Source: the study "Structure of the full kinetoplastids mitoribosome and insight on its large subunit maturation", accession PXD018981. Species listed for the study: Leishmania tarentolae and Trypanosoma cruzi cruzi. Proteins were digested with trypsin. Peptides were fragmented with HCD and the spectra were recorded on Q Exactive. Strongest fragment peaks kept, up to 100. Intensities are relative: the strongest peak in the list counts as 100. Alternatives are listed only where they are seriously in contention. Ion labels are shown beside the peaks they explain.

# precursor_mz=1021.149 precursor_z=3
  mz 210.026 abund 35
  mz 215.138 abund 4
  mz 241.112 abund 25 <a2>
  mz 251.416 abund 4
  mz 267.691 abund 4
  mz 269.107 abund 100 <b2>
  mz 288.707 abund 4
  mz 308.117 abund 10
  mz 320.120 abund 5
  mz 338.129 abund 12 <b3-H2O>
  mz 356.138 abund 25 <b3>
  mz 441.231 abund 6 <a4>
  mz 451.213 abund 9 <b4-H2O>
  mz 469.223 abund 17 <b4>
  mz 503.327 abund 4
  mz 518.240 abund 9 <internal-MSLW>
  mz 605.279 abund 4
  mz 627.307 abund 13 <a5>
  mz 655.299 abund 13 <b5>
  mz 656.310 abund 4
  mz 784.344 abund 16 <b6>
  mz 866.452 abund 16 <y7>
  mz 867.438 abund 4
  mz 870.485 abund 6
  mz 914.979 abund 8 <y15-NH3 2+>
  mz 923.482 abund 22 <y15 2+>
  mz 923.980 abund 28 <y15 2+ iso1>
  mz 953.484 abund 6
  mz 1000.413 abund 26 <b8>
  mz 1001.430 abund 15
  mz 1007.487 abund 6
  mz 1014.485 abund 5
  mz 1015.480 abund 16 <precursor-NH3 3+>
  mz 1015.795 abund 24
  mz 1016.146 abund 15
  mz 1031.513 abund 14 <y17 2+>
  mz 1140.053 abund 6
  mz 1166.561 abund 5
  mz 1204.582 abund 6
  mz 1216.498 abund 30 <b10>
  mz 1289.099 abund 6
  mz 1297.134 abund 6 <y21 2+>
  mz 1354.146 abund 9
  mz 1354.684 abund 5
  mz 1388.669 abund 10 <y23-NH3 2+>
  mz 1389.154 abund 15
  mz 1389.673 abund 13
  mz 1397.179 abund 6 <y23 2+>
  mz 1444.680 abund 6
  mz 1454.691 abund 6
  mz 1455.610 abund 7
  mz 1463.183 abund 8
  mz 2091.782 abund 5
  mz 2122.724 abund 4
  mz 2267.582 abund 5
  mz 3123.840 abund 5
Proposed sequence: HMSLWETDTDASTNRFFRPYVFGQR
Certainty: high
Also possible: none
Modifications: none | Backbone bonds with an ion: 8 of 24 | Protein's organism: Leishmania tarentolae | Observed mass: 3060.425 Da | Stretches of unproven order: H1-M2, T7-D8, T9-D10, A11-R18, P19-R25